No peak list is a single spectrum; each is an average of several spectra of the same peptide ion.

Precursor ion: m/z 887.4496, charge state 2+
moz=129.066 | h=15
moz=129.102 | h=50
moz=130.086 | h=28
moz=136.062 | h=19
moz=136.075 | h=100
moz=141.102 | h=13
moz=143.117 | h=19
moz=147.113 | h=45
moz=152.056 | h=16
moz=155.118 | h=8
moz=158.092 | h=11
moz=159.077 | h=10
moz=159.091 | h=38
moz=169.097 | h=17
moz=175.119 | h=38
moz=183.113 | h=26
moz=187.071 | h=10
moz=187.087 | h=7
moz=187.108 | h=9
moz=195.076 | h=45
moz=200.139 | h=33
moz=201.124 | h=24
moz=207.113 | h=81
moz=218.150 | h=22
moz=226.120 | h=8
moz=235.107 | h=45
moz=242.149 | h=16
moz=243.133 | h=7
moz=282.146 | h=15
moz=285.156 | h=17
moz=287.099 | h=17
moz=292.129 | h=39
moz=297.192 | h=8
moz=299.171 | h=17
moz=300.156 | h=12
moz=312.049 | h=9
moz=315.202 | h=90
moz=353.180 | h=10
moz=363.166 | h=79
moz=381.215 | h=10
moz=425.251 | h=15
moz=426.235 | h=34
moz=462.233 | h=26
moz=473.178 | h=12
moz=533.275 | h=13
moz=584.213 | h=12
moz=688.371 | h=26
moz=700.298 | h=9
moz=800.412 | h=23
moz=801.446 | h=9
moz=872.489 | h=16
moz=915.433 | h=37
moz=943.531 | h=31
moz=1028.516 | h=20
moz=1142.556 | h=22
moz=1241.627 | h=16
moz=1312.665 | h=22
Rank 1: AYQVAVNLN(deam)GNWQPAK
Match confidence: confident, 98%
Modifications: deamidation on N9
Formula: C80H120N22O24
Monoisotopic mass: 1772.8846 Da
Explained intensity: 71%
Backbone bonds with an ion: 11 of 15
Protein match: Intermembrane phospholipid transporter YhdP (yhdP, P46474)
Taxon: Escherichia coli
Residues the ladder does not order: A1-Y2, G10-Q13
Assignments:
129.102,y1-H2O
130.086,y1-NH3
136.075,immonium Y
141.102,internal PA-CO
147.113,y1
159.091,immonium W
169.097,internal PA
200.139,y2-H2O
201.124,y2-NH3
207.113,a2
218.150,y2
226.120,internal QP
235.107,b2
285.156,internal AVN
287.099,internal N(deam)GN
292.129,internal YQ
297.192,y3-H2O
299.171,internal QVA
315.202,y3
363.166,b3
425.251,y4-H2O
426.235,y4-NH3
462.233,b4
473.178,internal N(deam)GNW
533.275,b5
800.412,y7
915.433,y8
1028.516,y9
1142.556,y10
1241.627,y11
1312.665,y12

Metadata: Sample species: Escherichia coli. Fragmentation mode: HCD.